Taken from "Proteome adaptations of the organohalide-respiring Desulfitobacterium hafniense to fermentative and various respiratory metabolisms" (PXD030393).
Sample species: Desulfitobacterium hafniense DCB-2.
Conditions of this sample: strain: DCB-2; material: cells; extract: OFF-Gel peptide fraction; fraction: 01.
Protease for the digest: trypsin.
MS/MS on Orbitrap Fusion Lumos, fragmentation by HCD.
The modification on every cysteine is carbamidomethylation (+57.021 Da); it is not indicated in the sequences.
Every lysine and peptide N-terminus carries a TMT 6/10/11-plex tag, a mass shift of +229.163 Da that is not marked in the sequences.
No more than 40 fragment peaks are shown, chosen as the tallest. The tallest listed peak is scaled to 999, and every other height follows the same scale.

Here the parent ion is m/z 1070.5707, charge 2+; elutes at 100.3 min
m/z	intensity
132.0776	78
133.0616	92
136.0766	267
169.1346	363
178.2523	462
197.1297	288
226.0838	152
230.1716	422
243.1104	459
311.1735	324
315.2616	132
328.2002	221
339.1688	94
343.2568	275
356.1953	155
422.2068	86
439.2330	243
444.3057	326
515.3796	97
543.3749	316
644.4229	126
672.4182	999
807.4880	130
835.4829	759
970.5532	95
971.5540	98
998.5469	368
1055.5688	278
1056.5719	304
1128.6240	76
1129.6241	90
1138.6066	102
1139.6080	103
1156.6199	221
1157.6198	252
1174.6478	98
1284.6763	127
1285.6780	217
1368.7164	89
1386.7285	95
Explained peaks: 672.4182 b4+, 835.4829 b5+, 243.1104 internal NQ, 230.1716 whole tag, 998.5469 b6+, 169.1346 internal PV-CO, 444.3057 b2+, 311.1735 internal PVN, 543.3749 b3+, 1056.5719 b7+ 13C, 197.1297 internal PV, 1055.5688 b7+, 343.2568 b1+, 136.0766 imm Y, 1157.6198 b8+ 13C, 439.2330 internal PVNQ, 1156.6199 b8+, 356.1953 internal NQL, 315.2616 a1+, 807.4880 a5+, 1284.6763 b9+, 644.4229 a4+, 1139.6080 b8-H2O+ 13C, 1138.6066 b8-H2O+, 971.5540 a6+ 13C, 515.3796 a3+, 970.5532 a6+, 133.0616 y1+, 1129.6241 a8+ 13C, 1128.6240 a8+
Ranked matches:
  ITVEYYGTQTPVNQLAN [0.99]
Calculated mass: 2139.1051 Da
Precursor error: +10.2 ppm
From protein: Ribosome-recycling factor (frr, B8FRG2)
Taxon: Desulfitobacterium hafniense
Neutral mass: 2139.127 Da
Peptide ends: one end was not made by the enzyme
Order not fixed by the main ion series: T10-A16